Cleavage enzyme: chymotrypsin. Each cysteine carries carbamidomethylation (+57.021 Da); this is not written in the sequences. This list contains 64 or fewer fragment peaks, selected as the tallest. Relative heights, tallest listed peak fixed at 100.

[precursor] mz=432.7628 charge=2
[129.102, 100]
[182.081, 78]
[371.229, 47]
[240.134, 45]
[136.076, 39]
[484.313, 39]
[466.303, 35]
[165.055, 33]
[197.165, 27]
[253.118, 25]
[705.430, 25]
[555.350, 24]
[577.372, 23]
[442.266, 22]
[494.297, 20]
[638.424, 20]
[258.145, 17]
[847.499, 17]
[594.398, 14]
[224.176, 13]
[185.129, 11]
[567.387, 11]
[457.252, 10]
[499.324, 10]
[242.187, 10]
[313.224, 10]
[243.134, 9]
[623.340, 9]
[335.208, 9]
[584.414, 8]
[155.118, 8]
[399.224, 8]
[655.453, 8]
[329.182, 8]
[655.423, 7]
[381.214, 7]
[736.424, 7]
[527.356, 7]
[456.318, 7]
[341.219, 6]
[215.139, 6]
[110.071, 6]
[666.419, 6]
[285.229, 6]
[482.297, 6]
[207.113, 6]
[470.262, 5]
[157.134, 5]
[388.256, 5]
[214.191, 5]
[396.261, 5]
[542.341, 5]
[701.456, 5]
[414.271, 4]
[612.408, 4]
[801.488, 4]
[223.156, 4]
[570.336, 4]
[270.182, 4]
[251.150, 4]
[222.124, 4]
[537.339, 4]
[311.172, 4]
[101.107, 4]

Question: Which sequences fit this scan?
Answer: KLEKLAY, probability 0.99

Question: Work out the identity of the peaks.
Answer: 101.107 [a1], 136.076 [immonium Y], 182.081 [y1], 214.191 [a2], 224.176 [b2-H2O], 242.187 [b2], 253.118 [y2], 313.224 [internal KLA], 371.229 [b3], 442.266 [internal EKLA], 482.297 [b4-NH3], 484.313 [internal LEKL], 494.297 [y4], 499.324 [b4], 584.414 [a5], 594.398 [b5-H2O], 612.408 [b5], 623.340 [y5], 666.419 [b6-NH3], 736.424 [y6]

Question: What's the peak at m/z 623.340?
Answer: Ion: y5. m/z: 623.340. Corresponds to the last 5 residues (EKLAY), charge 1+.

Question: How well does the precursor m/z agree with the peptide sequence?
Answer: The mass error is -0.7 ppm, as the calculated m/z is 432.7631.

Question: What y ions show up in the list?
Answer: y1, y2, y4, y5 and y6.